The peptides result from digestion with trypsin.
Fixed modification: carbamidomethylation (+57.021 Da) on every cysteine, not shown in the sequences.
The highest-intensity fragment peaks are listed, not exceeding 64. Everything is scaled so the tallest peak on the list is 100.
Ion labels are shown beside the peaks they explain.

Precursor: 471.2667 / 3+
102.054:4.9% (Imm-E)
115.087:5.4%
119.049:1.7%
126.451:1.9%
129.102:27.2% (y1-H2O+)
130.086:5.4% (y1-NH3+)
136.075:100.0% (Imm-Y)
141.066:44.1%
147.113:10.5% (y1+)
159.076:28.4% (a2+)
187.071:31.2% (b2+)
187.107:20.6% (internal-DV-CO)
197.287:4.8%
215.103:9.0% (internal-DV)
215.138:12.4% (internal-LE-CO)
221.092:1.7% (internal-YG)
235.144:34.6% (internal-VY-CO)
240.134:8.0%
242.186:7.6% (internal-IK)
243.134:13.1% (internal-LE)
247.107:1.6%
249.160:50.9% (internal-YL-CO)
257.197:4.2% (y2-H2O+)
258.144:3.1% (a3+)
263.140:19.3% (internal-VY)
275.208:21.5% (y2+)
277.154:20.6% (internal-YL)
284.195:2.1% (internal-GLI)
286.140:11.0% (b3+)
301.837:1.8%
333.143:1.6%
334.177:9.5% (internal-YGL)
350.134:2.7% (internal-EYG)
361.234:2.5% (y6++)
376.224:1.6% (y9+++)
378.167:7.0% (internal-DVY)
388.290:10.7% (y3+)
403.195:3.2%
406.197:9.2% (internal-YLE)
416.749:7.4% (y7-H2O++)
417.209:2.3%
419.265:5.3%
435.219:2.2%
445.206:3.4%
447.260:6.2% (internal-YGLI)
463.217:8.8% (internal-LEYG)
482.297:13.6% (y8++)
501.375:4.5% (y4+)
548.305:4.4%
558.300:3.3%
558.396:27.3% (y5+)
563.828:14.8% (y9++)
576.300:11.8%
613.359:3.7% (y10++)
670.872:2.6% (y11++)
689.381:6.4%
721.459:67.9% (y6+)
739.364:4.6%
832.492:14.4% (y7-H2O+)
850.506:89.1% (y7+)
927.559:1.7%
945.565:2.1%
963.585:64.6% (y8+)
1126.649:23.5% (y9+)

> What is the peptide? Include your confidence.
ADVYLEYGLIKK
Confidence: secure